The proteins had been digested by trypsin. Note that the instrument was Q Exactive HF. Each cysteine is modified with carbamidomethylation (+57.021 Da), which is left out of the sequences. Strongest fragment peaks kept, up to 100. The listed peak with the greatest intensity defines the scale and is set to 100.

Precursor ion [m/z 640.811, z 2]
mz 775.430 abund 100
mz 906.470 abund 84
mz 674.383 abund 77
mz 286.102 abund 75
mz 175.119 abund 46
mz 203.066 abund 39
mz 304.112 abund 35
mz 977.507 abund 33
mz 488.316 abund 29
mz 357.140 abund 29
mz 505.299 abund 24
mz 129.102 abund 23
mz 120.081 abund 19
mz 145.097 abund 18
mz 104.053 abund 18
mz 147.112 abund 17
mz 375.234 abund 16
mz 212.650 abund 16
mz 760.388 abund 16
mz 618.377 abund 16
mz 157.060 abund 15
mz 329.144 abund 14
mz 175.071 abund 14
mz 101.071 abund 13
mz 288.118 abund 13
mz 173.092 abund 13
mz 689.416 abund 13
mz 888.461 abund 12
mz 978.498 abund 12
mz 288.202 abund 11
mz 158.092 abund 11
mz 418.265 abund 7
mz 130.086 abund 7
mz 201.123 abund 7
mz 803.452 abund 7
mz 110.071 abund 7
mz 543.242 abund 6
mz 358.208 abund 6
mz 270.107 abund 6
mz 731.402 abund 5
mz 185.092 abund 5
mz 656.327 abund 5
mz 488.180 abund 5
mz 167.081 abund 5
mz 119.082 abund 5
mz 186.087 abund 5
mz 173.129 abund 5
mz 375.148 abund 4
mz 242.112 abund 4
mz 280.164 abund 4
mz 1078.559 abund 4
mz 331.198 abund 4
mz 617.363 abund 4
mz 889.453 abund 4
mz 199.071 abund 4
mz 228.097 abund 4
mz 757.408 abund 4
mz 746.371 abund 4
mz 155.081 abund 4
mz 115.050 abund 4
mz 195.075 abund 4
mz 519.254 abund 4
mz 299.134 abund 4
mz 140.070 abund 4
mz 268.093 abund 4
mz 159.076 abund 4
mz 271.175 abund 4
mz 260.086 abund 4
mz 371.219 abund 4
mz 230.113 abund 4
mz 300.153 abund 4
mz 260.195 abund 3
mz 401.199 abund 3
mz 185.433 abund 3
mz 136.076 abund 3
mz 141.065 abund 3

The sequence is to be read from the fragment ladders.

With a charge of 2+, the precursor at m/z 640.811 amounts to 1279.607 Da as a neutral molecule.

y fragments, read from the C-terminus, starting with one water and one proton (19.018):
y1 175.119: +156.101 = R
y2 288.202: +113.083 = L/I
y3 375.234: +87.032 = S
y4 488.316: +113.082 = L/I
y5 617.363: +129.047 = E
y6 674.383: +57.020 = G
y7 775.430: +101.047 = T
y8 906.470: +131.040 = M
y9 977.507: +71.037 = A
y10 1078.559: +101.052 = T
Last y -> MH+ (whole peptide): 202.06 = a gap that could be D + S

b ions, from the N-terminus, starting at a proton (1.007):
b2 203.066: +202.059 = a gap that could be A + M, or D + S
b3 304.112: +101.046 = T
b4 375.148: +71.036 = A

Sequence with mass gaps: (202.059 Da)TAMTGELSLR. Leu and Ile weigh the same, so both are written L.

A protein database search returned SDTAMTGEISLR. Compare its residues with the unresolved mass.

Gap 202.059 -> SD (202.059)
Calculated mass 1279.608 Da; observed 1279.607 Da.

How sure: 99%
Explained peaks:
- 104.053: imm(M)
- 141.065: int TG-H2O
- 145.097: int TA-CO
- 155.081: int TA-H2O
- 158.092: y1-NH3
- 159.076: int TG
- 173.092: int TA
- 173.129: int IS-CO
- 175.071: a2
- 175.119: y1
- 201.123: int IS
- 203.066: b2
- 270.107: int DTA-H2O
- 271.175: y2-NH3
- 286.102: b3-H2O
- 288.118: int DTA
- 288.202: y2
- 300.153: int GEI
- 304.112: b3
- 357.140: b4-H2O
- 358.208: y3-NH3
- 375.148: b4
- 375.234: y3
- 488.180: b5-H2O
- 488.316: y4
- 617.363: y5
- 674.383: y6
- 775.430: y7
- 888.461: y8-H2O
- 906.470: y8
- 977.507: y9
- 1078.559: y10